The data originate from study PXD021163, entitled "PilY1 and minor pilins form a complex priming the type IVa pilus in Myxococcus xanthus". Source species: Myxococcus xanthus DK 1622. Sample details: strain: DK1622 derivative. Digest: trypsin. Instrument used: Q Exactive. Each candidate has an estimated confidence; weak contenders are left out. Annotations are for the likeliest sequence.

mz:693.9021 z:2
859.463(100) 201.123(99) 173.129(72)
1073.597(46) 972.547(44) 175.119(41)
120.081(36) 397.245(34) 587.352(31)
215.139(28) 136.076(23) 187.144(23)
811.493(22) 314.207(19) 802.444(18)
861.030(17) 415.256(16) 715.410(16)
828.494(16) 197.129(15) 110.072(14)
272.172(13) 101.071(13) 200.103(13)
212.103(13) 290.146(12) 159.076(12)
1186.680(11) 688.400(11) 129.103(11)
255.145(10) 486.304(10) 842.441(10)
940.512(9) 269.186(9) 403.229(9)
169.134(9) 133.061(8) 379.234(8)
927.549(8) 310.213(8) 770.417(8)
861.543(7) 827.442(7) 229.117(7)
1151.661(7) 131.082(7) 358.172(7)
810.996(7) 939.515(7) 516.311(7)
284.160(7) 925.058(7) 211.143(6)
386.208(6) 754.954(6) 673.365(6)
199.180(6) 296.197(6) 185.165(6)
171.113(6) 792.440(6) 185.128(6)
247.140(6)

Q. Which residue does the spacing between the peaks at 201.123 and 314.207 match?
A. The two peaks differ by 113.084; this matches leucine or isoleucine (L/I), residue mass 113.084.

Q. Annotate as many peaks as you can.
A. 859.463 [y8] | 201.123 [b2] | 173.129 [a2] | 1073.597 [y10] | 972.547 [y9] | 175.119 [y1] | 397.245 [b4-H2O] | 587.352 [y5] | 215.139 [internal LT] | 187.144 [internal LT-CO] | 314.207 [b3] | 802.444 [y7] | 415.256 [b4] | 197.129 [internal LT-H2O] | 290.146 [y2] | 1186.680 [y11] | 688.400 [y6] | 842.441 [y8-NH3] | 403.229 [y3] | 229.117 [internal ID] | 516.311 [y4] | 386.208 [y3-NH3] | 296.197 [b3-H2O] | 171.113 [internal LG] | 185.128 [internal AL]

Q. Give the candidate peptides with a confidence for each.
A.
#1 SLLTLGNTALIDR: 99%
Looks chimeric with: ASAQVLVRDPLVLQTTLPR (3+, m/z 693.08): 159.076 [b2] | 272.172 [y2] | 358.172 [b4] | 486.304 [y4] | 715.410 [y6] | 828.494 [y7]